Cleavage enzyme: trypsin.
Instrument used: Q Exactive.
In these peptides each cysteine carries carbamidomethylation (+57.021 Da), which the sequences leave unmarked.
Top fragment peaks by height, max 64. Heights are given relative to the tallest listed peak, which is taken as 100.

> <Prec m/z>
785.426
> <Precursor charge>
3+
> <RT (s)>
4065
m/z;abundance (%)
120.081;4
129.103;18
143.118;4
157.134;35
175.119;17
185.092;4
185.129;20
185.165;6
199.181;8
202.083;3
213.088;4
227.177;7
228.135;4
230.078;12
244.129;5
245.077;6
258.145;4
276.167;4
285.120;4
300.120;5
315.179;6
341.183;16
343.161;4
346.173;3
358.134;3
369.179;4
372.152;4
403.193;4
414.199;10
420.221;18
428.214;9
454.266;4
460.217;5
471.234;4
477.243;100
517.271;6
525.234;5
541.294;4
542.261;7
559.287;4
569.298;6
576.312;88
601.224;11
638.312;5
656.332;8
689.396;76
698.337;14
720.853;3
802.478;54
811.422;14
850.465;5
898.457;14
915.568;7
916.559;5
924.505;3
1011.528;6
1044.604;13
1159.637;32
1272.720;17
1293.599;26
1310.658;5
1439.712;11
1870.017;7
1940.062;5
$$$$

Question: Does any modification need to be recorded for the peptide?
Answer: Nope.

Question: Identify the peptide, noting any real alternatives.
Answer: ALNDAGISPDKIDEILLVGGSTR (0.99)

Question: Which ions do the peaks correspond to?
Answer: 175.119: y1; 276.167: y2; 420.221: y4; 477.243: y5; 576.312: y6; 689.396: y7; 802.478: y8; 915.568: y9; 1044.604: y10; 1159.637: y11; 1272.720: y12; 850.465: y16++; 1870.017: y18; 185.129: b2; 414.199: b4; 542.261: b6; 1310.658: b13; 1439.712: b14; 346.173: y3-NH3; 403.193: y4-NH3; 460.217: y5-NH3; 559.287: y6-NH3; 525.234: b6-NH3; 638.312: b7-NH3; 157.134: a2; 185.092: internal SP; 199.181: internal IL-CO; 202.083: internal GGS; 213.088: internal PD; 227.177: internal IL; 228.135: internal LN; 230.078: internal ND; 244.129: internal DK; 245.077: internal DE; 258.145: internal GIS; 300.120: internal SPD; 341.183: internal PDK; 343.161: internal LND; 358.134: internal NDAG; 428.214: internal SPDK; 454.266: internal PDKI; 569.298: internal PDKID; 698.337: internal PDKIDE

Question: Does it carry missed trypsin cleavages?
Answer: Count: 1. Location: after K11.

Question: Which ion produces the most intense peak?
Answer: What appears at m/z 477.243 is y5, namely the last 5 residues (GGSTR), charge 1+.

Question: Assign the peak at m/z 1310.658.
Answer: The peak at m/z 1310.658 is assigned to b13, which represents the first 13 residues (ALNDAGISPDKID), charge 1+.

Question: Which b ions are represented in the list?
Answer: b2, b4, b6, b13 and b14.